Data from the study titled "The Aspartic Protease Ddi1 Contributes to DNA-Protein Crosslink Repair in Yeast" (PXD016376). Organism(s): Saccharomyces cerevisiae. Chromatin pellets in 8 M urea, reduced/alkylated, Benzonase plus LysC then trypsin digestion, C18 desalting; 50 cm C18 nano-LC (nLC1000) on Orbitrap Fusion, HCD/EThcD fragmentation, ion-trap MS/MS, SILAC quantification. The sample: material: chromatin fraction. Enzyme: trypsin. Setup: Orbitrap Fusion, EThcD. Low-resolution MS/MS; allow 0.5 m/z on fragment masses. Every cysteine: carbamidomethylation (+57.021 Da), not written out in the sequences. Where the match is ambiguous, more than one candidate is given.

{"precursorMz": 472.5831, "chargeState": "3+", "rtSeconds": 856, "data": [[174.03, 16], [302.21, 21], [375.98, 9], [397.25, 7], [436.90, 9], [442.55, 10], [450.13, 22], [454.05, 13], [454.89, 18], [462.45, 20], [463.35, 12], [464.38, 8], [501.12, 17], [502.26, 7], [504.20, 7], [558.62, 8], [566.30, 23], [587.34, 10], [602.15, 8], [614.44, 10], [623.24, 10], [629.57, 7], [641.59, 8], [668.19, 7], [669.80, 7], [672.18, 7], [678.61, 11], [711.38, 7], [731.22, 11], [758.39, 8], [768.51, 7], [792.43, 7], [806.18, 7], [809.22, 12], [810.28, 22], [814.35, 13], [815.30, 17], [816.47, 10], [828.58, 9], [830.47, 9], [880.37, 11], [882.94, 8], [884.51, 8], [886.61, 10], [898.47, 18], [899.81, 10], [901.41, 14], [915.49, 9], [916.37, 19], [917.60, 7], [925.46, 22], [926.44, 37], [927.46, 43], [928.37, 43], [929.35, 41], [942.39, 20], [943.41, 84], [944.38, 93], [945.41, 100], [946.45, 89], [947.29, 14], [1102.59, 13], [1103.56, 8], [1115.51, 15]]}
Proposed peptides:
- RQGIDVETEGRR [near certain]
Chemical formula: C56H98N22O21
Monoisotopic mass: 1414.7277 Da
Bond coverage: 8 of 11
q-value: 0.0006
Protein match: Phospholipid-transporting ATPase DNF1 (DNF1, P32660)
Position in protein: 703-714
Protein's organism: Saccharomyces cerevisiae
Precursor neutral mass: 1414.727 Da
Stretches of unproven order: G3-I4, E9-G10
Fragment annotation: 174.03 = c1; 302.21 = c2; 450.13 = b8(2+); 501.12 = z4; 566.30 = y10(2+); 587.34 = c5; 602.15 = z5; 731.22 = z6; 815.30 = c7; 830.47 = z7; 916.37 = c8; 945.41 = z8; 1102.59 = c10; 1115.51 = z10